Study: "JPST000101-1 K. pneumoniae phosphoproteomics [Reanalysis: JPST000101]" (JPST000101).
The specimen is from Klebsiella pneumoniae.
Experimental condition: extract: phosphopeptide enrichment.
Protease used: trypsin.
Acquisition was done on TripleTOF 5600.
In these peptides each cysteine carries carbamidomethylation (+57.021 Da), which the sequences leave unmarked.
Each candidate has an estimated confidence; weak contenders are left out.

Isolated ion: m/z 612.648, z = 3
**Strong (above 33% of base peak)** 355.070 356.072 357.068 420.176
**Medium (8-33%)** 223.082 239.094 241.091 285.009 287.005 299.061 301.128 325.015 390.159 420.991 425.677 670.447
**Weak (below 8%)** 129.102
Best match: HYHPEDATTNPSLLLK [90%]
Mods: none
Calculated mass: 1834.9214 Da
Measured neutral mass: 1834.922 Da
Assigned peaks: 670.447 y6, 301.128 b2, 390.159 b6(2+), 425.677 b7(2+), 129.102 y1-18, 420.176 b3-18